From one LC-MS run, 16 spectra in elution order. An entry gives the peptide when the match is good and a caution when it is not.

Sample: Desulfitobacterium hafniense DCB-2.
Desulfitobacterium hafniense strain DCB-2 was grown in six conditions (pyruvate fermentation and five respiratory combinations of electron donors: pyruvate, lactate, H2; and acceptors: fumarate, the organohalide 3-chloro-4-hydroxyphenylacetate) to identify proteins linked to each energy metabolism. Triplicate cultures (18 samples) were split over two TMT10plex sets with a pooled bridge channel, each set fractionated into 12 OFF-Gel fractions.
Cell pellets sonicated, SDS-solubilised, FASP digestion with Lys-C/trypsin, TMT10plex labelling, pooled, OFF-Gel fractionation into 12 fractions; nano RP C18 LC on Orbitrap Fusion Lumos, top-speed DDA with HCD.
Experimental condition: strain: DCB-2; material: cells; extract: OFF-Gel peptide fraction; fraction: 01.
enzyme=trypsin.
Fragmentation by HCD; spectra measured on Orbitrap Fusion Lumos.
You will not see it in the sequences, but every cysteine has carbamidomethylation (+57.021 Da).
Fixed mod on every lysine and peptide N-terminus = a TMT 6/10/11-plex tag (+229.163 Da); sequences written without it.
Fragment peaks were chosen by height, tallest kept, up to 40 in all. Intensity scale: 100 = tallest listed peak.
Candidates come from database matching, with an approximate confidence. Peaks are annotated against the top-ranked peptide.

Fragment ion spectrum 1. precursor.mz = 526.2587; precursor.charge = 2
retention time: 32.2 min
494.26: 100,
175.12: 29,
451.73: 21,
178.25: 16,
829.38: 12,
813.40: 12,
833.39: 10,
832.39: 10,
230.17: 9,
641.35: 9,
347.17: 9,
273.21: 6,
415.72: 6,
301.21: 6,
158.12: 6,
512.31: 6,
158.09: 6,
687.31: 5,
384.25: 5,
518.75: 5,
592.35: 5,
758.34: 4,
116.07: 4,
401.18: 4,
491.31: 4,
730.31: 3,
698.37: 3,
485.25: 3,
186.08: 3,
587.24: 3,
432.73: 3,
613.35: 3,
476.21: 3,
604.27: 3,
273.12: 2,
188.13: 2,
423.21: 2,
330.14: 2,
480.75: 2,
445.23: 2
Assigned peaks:
y1 +R: 175.12
y3 +GD: 347.17
y4 +E: 476.21
y5 +Q: 604.27
b1 +A: 301.21
y1-NH3: 158.09
y2-NH3: 273.12
y3-NH3: 330.14
y5-NH3: 587.24
y6-CH4SO: 687.31
b2-CH4SO: 384.25
b3-CH4SO: 512.31
b4-CH4SO: 641.35
b5-CH4SO: 698.37
b6-CH4SO: 813.40
a1: 273.21
p-CH4SO++: 494.26
cleaved tag: 230.17
Putative IDs:
1) AM[+15.9949]QEGDR (prob. 95%)
Modified residues: oxidation on M2
Cleavages seen: 5 of 6
Protein match: GCN5-related N-acetyltransferase (Dhaf_3246, B8G1L2)
Neutral mass: 1050.503 Da

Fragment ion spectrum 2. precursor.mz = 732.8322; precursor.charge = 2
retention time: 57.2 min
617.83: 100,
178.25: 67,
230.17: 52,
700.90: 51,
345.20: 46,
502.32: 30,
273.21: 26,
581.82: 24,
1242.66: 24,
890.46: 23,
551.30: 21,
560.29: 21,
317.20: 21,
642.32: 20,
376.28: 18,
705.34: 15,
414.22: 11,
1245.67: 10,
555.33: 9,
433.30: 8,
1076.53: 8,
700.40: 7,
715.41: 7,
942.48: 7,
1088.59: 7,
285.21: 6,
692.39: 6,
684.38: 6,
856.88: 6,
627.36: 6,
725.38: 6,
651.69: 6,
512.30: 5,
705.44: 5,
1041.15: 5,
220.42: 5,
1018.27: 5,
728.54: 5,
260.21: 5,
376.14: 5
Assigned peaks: nothing assigned
Putative IDs: no confident match
Neutral mass: 1463.650 Da

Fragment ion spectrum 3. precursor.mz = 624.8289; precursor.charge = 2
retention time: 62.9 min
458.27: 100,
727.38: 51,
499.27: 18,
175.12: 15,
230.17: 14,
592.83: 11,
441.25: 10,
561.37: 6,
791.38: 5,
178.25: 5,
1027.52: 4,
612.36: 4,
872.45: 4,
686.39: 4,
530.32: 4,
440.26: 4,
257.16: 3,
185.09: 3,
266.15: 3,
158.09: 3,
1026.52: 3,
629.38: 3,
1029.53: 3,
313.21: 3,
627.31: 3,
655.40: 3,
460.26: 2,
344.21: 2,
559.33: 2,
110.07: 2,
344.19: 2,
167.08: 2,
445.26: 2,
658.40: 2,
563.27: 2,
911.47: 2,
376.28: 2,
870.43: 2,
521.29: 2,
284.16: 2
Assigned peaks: nothing assigned
Putative IDs: none found
Neutral mass: 1247.643 Da

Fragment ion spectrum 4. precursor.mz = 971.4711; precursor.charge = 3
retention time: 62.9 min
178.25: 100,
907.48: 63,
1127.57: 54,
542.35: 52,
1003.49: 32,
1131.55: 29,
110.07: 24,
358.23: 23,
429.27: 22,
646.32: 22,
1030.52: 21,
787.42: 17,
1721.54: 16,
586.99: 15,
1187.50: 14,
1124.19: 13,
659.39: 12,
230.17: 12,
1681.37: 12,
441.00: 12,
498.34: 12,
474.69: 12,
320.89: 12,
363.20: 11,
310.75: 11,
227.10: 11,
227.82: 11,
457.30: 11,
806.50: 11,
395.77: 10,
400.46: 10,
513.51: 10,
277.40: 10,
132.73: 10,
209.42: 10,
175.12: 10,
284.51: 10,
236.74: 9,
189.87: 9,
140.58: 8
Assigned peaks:
y1 +R: 175.12
y3 +TS: 363.20
y6 +PGE: 646.32
y10: 1030.52
y11 +P: 1127.57
b2 +VQ: 457.30
b5 +SQD: 787.42
b7 +SE: 1003.49
b8 +Q: 1131.55
imm(H): 110.07
cleaved tag: 230.17
Putative IDs:
1) VQSQDSEQYPEQHPPTSVPGETSR (prob. 90%)
Modified residues: only the fixed ones
Cleavages seen: 9 of 23
Protein match: ATP-dependent helicase/deoxyribonuclease subunit B (addB, B8FXD8)
Neutral mass: 2911.391 Da

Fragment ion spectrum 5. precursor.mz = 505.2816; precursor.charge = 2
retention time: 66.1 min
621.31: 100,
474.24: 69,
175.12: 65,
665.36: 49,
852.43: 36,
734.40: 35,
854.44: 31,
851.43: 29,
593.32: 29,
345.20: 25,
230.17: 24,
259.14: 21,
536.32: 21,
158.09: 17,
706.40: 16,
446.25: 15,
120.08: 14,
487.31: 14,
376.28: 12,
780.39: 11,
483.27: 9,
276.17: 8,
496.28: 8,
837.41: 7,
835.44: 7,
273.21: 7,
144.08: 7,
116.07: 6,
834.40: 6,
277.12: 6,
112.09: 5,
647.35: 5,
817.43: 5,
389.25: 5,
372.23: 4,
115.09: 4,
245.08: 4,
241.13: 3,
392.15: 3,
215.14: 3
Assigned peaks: nothing assigned
Putative IDs: unidentified
Neutral mass: 1008.549 Da

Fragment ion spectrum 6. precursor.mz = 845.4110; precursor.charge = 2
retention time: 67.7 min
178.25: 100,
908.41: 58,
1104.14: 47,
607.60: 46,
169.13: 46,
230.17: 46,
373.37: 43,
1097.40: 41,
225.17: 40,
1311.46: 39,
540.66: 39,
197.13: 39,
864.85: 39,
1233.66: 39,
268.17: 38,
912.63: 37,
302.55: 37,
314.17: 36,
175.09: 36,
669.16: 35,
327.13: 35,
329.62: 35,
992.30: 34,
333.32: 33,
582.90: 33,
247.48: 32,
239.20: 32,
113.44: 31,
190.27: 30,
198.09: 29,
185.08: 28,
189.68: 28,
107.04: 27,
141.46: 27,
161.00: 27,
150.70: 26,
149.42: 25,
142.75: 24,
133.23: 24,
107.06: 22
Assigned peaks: nothing assigned
Putative IDs: unidentified
Neutral mass: 1688.807 Da

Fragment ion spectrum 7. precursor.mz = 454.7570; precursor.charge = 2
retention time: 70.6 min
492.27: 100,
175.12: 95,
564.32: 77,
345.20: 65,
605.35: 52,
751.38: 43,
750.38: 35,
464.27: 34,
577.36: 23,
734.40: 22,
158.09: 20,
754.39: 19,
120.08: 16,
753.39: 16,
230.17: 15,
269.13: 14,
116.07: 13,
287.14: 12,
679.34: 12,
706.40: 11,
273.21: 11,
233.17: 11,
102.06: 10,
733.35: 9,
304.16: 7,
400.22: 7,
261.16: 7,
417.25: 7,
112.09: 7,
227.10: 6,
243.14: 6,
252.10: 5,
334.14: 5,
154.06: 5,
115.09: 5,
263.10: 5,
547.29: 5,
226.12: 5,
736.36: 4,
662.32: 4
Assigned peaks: nothing assigned
Putative IDs: unassigned
Neutral mass: 907.499 Da

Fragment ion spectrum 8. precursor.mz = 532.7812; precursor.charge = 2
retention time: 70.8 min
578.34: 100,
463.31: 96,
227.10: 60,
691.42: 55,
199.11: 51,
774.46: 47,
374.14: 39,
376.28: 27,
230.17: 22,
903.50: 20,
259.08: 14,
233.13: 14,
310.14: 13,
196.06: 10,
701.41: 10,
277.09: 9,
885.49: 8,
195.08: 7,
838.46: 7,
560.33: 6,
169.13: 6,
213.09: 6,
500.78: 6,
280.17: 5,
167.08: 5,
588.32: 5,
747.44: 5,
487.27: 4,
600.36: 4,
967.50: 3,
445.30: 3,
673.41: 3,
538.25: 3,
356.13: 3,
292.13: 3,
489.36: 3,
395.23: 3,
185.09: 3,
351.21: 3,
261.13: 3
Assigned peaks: nothing assigned
Putative IDs: no peptide assigned
Neutral mass: 1063.548 Da

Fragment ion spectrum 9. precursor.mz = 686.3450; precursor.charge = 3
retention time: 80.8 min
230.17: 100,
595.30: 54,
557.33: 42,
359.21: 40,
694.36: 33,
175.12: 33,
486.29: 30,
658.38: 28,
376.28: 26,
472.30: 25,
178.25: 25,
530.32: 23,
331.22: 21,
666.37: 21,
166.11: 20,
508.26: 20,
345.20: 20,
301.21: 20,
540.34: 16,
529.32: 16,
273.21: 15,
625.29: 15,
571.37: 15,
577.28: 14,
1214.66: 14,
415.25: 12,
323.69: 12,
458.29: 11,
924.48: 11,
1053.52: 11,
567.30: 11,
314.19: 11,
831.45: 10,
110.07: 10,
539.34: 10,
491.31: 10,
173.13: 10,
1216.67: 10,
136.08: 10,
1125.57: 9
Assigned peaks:
y1 +R: 175.12
y2 +R: 331.22
y2++: 166.11
y5++ +SID: 323.69
b1 +D: 345.20
b2 +Y: 508.26
b3 +S: 595.30
b4 +V: 694.36
y2-NH3: 314.19
b3-H2O: 577.28
a3: 567.30
a4: 666.37
imm(Y): 136.08
cleaved tag: 230.17
Putative IDs:
1) DYSVPSSSPFDSIDRR (prob. 90%)
Modified residues: only the fixed ones
Cleavages seen: 7 of 15
Protein match: Thoeris protein ThsB TIR-like domain-containing protein (Dhaf_4659, B8FXQ5)
Neutral mass: 2056.013 Da

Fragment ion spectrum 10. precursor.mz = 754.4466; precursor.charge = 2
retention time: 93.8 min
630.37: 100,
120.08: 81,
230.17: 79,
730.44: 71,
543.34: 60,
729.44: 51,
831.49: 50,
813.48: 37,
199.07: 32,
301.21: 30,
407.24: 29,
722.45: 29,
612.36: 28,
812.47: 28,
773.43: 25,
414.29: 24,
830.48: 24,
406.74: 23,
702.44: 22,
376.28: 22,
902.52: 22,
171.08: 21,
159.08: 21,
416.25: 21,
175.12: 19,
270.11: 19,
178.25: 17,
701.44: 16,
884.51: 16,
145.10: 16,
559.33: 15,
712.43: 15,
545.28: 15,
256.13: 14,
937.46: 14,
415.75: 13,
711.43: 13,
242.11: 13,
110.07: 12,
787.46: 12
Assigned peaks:
y1 +K: 376.28
b3 +ESL: 559.33
b5 +VD: 773.43
p-CH4SO++: 722.45
cleaved tag: 230.17
Putative IDs:
1) ESLVDM[+15.9949]IVK (prob. 30%)
Neutral mass: 1506.879 Da

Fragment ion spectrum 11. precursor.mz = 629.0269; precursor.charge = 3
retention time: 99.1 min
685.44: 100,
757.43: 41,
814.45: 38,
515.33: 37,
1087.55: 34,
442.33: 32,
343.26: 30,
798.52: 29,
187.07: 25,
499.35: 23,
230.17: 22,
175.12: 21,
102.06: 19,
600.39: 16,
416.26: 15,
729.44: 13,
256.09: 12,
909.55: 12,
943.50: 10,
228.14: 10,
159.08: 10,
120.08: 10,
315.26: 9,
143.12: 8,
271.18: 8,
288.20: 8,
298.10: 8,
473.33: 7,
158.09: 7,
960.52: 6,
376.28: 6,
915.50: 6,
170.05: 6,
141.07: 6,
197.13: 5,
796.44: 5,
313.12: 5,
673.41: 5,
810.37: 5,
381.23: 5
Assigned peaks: nothing assigned
Putative IDs: none found
Neutral mass: 1884.059 Da

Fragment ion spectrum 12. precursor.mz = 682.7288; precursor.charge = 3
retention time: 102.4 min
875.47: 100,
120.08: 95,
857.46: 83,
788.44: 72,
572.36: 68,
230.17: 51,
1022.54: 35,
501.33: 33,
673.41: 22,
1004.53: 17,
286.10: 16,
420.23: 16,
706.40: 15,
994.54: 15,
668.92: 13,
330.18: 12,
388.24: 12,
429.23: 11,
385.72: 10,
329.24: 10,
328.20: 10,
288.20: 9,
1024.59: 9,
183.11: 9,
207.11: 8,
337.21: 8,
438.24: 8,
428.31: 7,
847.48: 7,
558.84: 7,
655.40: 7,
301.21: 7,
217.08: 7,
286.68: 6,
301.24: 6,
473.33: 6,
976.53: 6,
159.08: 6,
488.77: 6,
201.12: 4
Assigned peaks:
y2 +IR: 288.20
b5++: 501.33
b6++ +D: 558.84
cleaved tag: 230.17
Putative IDs:
1) KLSVDDLVWEDIR (prob. 90%)
Modified residues: only the fixed ones
Cleavages seen: 3 of 12
Protein match: Putative formate dehydrogenase formation protein FdhE (Dhaf_4268, B8FUK3)
Neutral mass: 2045.165 Da

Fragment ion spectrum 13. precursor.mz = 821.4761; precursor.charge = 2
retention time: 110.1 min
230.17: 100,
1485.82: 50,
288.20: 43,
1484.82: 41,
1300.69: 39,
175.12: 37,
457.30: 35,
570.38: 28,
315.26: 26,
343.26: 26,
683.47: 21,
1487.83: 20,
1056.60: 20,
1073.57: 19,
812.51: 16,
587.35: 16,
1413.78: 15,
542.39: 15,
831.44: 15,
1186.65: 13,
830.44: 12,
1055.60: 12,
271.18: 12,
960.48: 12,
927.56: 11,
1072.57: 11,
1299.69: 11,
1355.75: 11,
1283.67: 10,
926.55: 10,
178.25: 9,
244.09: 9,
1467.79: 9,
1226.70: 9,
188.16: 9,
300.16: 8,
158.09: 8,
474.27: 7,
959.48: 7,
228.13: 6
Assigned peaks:
y1 +R: 175.12
y2 +I: 288.20
y4 +GE: 474.27
y5 +L: 587.35
y7 +NE: 830.44
y8 +E: 959.48
y9 +L: 1072.57
y11 +NL: 1299.69
b1 +I: 343.26
b2 +N: 457.30
b3 +L: 570.38
b4 +L: 683.47
b5 +E: 812.51
b6 +N: 926.55
b7 +E: 1055.60
y1-NH3: 158.09
y2-NH3: 271.18
a1: 315.26
a3: 542.39
NL internal: 228.13
EN internal: 244.09
ELG internal: 300.16
cleaved tag: 230.17
b6 M+1: 927.56
Putative IDs:
1) INLLENELGEIR (prob. 99%)
Modified residues: only the fixed ones
Cleavages seen: 10 of 11
Protein match: GTPase HflX (hflX, B8FWD8)
Neutral mass: 1640.938 Da

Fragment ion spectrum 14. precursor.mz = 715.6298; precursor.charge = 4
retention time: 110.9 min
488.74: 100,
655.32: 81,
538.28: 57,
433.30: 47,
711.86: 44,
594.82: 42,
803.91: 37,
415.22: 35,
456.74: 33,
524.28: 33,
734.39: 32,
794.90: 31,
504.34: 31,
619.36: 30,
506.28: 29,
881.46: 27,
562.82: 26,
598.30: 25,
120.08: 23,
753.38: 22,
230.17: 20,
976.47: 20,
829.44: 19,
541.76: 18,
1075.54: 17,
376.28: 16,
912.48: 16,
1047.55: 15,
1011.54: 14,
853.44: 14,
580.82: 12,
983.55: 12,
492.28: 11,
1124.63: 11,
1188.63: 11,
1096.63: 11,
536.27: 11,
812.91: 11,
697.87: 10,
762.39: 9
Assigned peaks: nothing assigned
Putative IDs: unidentified
Neutral mass: 2858.490 Da

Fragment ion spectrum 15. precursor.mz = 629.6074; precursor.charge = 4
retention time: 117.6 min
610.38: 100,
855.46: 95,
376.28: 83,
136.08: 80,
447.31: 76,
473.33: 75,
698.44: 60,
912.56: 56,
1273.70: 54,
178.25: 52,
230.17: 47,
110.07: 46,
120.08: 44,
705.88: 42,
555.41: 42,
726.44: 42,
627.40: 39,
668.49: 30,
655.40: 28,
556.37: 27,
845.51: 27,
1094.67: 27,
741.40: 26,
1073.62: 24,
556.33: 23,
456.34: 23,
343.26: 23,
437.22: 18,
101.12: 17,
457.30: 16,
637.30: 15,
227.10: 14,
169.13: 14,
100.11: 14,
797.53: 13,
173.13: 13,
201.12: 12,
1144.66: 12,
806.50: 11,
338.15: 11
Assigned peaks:
y1 +K: 376.28
y2 +A: 447.31
y3 +Y: 610.38
y5 +PV: 806.50
b1 +L: 343.26
b3 +GG: 457.30
b4 +V: 556.37
b5 +A: 627.40
b6 +A: 698.44
b7 +F: 845.51
b9 +ID: 1073.62
b10 +A: 1144.66
b11 +E: 1273.70
b12++ +H: 705.88
b13++ +A: 741.40
b15++ +LD: 855.46
AEH internal: 338.15
HALD internal: 437.22
imm(H): 110.07
imm(F): 120.08
imm(Y): 136.08
cleaved tag: 230.17
Putative IDs:
1) LGGVAAFIDAEHALDPVYAK (prob. 99%)
Modified residues: only the fixed ones
Cleavages seen: 15 of 19
Protein match: Protein RecA (recA, B8G068)
Neutral mass: 2514.400 Da

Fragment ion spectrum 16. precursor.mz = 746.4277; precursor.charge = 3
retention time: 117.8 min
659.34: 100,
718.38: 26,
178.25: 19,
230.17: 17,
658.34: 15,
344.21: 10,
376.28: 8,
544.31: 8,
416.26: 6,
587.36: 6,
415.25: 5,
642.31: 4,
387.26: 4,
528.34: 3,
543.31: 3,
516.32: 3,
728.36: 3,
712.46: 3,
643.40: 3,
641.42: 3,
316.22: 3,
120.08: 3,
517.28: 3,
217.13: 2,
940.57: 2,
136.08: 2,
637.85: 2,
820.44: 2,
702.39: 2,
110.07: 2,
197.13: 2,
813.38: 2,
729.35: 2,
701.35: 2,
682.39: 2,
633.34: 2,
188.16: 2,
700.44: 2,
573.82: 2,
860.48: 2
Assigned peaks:
y1 +K: 376.28
b4: 528.34
b5 +I: 641.42
b6 +A: 712.46
b8 +LD: 940.57
imm(F): 120.08
imm(Y): 136.08
cleaved tag: 230.17
Putative IDs:
1) AAGVIALDAPFLNYTDK (prob. 70%)
Neutral mass: 2236.261 Da